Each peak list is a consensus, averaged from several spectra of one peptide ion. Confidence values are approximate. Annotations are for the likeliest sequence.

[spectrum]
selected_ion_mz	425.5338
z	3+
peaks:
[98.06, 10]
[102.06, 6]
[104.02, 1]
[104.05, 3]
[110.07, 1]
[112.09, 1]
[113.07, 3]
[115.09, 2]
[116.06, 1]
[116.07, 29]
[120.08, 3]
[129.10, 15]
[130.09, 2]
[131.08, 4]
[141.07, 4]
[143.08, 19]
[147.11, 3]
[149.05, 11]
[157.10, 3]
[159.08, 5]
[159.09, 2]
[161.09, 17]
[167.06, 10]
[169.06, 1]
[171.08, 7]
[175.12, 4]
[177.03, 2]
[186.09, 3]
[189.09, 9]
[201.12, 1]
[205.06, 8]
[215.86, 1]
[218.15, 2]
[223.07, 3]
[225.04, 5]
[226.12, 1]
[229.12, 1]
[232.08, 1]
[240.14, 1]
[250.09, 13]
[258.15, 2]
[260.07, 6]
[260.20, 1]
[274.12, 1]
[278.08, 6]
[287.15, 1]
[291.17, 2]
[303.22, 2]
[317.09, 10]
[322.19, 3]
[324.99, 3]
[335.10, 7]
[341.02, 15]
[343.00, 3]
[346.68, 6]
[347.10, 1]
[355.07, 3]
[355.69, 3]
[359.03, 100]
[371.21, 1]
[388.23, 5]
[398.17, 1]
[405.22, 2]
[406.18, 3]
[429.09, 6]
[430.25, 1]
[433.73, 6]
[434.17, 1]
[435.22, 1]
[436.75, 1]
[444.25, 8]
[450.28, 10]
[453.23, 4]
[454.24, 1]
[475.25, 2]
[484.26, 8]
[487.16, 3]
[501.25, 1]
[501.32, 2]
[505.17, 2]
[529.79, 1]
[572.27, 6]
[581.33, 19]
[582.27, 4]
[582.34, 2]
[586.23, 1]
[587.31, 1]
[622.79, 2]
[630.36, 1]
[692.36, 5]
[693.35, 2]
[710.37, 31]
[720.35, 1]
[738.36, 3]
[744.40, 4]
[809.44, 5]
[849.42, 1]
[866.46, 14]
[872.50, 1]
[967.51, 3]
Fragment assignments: 147.11 -> y1 +K, 303.22 -> y2 +R, 450.28 -> y3 +F, 581.33 -> y4 +M, 291.17 -> y4 2+, 710.37 -> y5 +E, 355.69 -> y5 2+, 809.44 -> y6 +V, 405.22 -> y6 2+, 866.46 -> y7 +G, 433.73 -> y7 2+, 967.51 -> y8 +T, 484.26 -> y8 2+, 189.09 -> b2 +ST, 129.10 -> y1-H2O, 130.09 -> y1-NH3, 692.36 -> y5-H2O, 346.68 -> y5-H2O 2+, 849.42 -> y7-NH3, 475.25 -> y8-H2O 2+, 171.08 -> b2-H2O, 161.09 -> a2, 240.14 -> int TGV-H2O, 258.15 -> int TGV, 260.07 -> int C[Oxidation]TG-H2O, 278.08 -> int C[Oxidation]TG, 435.22 -> int MFR, 102.06 -> imm E, 104.05 -> imm M, 112.09 -> imm R-NH3, 120.08 -> imm F, 693.35 -> y5-H2O iso1
Assignment: STC[Oxidation]TGVEMFRK
Match confidence: 0.99
Mods: oxidation on C3
Calculated mass: 1273.5795 Da

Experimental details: The sample was obtained from Escherichia coli. The peptide ions were fragmented by HCD.